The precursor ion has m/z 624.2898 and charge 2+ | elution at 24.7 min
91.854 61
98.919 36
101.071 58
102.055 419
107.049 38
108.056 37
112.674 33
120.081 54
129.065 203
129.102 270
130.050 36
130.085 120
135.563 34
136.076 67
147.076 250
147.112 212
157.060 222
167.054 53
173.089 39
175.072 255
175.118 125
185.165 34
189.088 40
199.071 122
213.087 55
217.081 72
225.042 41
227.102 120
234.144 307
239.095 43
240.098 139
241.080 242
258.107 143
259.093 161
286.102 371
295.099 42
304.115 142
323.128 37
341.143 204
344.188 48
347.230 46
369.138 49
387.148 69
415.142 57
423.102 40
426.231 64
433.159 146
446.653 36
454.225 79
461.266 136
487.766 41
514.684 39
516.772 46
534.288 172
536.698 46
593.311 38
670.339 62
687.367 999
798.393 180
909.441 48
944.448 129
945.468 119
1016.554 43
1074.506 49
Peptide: SSEEQPENISK (99%)
Mods: none | Chemical formula: C50H82N14O23 | Theoretical neutral mass: 1246.5677 Da | Intensity explained: 73% | From protein: COPII coat assembly protein SEC16 (SEC16, P48415) | Protein positions: 1769-1779 | Taxon: Saccharomyces cerevisiae
Fragment matches: 147.112 -> y1 +K | 234.144 -> y2 +S | 347.230 -> y3 +I | 461.266 -> y4 +N | 687.367 -> y6 +PE | 344.188 -> y6^2+ | 175.072 -> b2 +SS | 304.115 -> b3 +E | 433.159 -> b4 +E | 129.102 -> y1-H2O | 130.085 -> y1-NH3 | 670.339 -> y6-NH3 | 798.393 -> y7-NH3 | 157.060 -> b2-H2O | 286.102 -> b3-H2O | 415.142 -> b4-H2O | 147.076 -> a2 | 189.088 -> internal-SE-CO | 199.071 -> internal-SE-H2O | 217.081 -> internal-SE | 227.102 -> internal-PE | 240.098 -> internal-EQ-H2O | 241.080 -> internal-EE-H2O | 258.107 -> internal-EQ | 259.093 -> internal-EE | 341.143 -> internal-PEN | 369.138 -> internal-EEQ-H2O | 387.148 -> internal-EEQ | 101.071 -> Imm-Q | 102.055 -> Imm-E

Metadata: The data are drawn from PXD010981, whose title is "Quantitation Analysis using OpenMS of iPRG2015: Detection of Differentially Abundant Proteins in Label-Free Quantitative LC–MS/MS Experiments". The sample was obtained from Saccharomyces cerevisiae. Yeast tryptic digest (200 ng) spiked with six protein digests; reduced, iodoacetamide-alkylated, trypsin digested; 110 min C18 nanoLC gradient on Easy-nLC 1000; Q Exactive DDA top-10 HCD, profile mode. The sample: strain: S288c (ATCC 204508); material: tryptic digest of whole cells with spiked-in protein digests; spike-in mixture: sample 1. Protease for the digest: trypsin. The instrument was Q Exactive, and the fragmentation method was HCD.